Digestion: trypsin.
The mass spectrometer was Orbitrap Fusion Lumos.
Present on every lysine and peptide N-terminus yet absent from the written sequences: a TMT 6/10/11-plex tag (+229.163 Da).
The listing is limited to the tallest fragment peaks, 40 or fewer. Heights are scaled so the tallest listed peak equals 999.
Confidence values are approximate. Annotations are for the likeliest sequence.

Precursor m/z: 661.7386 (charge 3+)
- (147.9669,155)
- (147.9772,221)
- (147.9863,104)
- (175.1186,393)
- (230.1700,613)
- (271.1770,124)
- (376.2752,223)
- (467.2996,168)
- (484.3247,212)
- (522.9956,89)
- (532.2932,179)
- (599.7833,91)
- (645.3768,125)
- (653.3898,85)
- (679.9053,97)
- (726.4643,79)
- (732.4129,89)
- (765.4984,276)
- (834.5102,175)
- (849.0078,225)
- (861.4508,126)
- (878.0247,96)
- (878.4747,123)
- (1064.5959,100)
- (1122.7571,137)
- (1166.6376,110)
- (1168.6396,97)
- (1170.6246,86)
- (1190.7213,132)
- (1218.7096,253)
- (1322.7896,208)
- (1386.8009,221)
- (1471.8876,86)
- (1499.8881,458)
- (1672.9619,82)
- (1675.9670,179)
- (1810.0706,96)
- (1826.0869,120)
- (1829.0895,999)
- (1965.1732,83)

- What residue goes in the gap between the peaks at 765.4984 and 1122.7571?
  The gap is 357.2587, which matches lysine (K) with a TMT 6/10/11-plex tag, residue mass 357.2579.

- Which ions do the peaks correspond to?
  y1 175.1186, whole tag 230.1700, y2-NH3 271.1770, y4-NH3 467.2996, y4 484.3247, b3 532.2932, b4 645.3768, y11^2 726.4643, b5 732.4129, y7 765.4984, b6 861.4508, y8 1122.7571, a7 1190.7213, b7 1218.7096, b9 1386.8009, a10 1471.8876, b10 1499.8881

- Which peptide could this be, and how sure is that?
  SNTLSEKPALPVIR - 0.99

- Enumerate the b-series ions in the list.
  b3, b4, b5, b6, b7, b9 and b10.

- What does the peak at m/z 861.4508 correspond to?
  That's b6 at m/z 861.4508, in other words the first 6 residues (SNTLSE), charge 1+.